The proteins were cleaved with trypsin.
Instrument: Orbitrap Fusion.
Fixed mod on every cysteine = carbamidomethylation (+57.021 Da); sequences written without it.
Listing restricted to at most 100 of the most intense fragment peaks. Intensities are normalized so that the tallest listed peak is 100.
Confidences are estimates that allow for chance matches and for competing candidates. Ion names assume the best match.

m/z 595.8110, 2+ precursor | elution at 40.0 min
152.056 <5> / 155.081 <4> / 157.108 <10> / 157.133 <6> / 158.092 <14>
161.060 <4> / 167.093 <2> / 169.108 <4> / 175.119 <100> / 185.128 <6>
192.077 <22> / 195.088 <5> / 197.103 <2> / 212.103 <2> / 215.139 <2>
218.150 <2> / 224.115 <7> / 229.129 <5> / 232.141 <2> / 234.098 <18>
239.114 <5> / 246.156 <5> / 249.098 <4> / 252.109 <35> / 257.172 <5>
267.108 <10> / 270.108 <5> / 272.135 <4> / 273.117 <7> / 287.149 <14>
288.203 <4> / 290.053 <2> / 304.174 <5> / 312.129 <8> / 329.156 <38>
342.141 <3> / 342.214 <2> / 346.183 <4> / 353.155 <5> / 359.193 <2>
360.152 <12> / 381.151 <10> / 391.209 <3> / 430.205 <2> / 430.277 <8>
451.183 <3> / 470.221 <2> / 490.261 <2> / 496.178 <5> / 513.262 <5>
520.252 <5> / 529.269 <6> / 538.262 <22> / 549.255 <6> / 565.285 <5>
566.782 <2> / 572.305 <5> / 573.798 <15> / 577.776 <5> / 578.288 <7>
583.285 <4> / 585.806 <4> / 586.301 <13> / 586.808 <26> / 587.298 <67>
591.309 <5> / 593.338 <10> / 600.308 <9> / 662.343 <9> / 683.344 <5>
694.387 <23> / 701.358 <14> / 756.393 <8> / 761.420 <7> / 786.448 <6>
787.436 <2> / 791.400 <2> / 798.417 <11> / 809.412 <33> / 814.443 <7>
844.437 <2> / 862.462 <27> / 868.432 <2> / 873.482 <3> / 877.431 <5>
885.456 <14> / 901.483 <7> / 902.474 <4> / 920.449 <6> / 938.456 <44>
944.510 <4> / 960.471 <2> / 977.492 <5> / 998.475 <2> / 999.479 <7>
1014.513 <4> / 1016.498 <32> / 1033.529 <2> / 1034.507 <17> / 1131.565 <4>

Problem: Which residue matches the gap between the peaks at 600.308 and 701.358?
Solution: The two peaks differ by 101.050; this matches threonine (T), residue mass 101.048.

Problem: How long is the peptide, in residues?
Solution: 11 amino acid residues.

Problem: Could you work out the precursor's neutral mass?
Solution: 1189.607 Da, found by subtracting 1.00728 from the m/z and multiplying the difference by 2.

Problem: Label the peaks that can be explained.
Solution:
- 175.119: y1
- 490.261: y4
- 591.309: y5
- 662.343: y6
- 761.420: y7
- 862.462: y8
- 977.492: y9
- 1034.507: y10
- 329.156: b3
- 430.205: b4
- 529.269: b5
- 600.308: b6
- 701.358: b7
- 814.443: b8
- 901.483: b9
- 1016.498: b10
- 157.108: y1-H2O
- 158.092: y1-NH3
- 272.135: y2-H2O
- 273.117: y2-NH3
- 360.152: y3-NH3
- 287.149: y5-H2O^2+
- 960.471: y9-NH3
- 197.103: b2-NH3
- 312.129: b3-NH3
- 583.285: b6-NH3
- 683.344: b7-H2O
- 999.479: b10-NH3
- 786.448: a8
- 873.482: a9
- 586.808: precursor-H2O^2+
- 587.298: precursor-NH3^2+
- 215.139: internal-TL

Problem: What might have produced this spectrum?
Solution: RGDTVATLSDR
Estimated confidence: near certain, 99%
Close rivals: none
Looks chimeric with: FRSPNQLGNR, charge 2, m/z 594.82; its peaks: b2 304.174, y3 346.183, b3 391.209, y7 798.417, y8 885.456, b9 1014.513